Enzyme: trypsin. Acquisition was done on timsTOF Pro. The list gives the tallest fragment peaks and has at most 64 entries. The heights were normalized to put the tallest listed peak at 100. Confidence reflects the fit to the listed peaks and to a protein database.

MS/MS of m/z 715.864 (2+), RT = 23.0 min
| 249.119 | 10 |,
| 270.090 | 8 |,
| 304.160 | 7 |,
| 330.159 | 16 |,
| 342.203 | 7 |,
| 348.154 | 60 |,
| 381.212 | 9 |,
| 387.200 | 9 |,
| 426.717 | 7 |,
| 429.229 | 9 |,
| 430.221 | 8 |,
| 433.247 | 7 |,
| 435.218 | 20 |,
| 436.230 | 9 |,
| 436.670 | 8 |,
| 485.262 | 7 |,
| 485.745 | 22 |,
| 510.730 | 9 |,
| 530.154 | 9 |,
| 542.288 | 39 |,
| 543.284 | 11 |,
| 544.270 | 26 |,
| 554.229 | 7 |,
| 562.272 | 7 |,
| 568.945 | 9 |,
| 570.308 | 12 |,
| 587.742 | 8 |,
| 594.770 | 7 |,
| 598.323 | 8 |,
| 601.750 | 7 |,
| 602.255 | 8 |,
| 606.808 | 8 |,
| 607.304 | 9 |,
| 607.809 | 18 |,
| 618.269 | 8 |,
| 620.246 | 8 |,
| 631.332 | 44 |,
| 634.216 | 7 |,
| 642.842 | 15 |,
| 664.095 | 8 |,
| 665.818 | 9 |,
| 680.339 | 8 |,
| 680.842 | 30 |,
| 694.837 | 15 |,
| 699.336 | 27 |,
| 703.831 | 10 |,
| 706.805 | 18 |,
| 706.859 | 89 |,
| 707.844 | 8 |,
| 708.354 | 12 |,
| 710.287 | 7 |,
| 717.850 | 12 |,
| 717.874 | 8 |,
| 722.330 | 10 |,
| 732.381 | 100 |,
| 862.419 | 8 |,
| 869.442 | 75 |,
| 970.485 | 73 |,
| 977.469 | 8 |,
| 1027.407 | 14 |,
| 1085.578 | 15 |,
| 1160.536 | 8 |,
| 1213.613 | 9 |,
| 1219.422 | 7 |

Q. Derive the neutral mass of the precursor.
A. 1429.713 Da, obtained as 2 × (m/z − 1.00728).

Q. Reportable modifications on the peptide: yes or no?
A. Modifications to report: none.

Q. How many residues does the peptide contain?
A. Its length is 12 residues.

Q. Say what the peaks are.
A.
| m/z | ion |
|---|---|
| 732.38 | y6 |
| 706.86 | p-H2O++ |
| 869.44 | y7 |
| 970.49 | y8 |
| 348.15 | b3 |
| 631.33 | y5 |
| 542.29 | y9++ |
| 699.34 | b6 |
| 544.27 | b5-H2O |
| 485.75 | y8++ |
| 435.22 | y7++ |
| 429.23 | TEVV internal |
| 680.34 | y11++ |
| 606.81 | y10++ |
| 562.27 | b5 |
| 485.26 | y4-NH3 |
| 426.72 | y7-NH3++ |
| 304.16 | y2 |

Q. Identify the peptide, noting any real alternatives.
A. AFELTHTEVVER [0.99]

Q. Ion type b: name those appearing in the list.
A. b3, b5 and b6.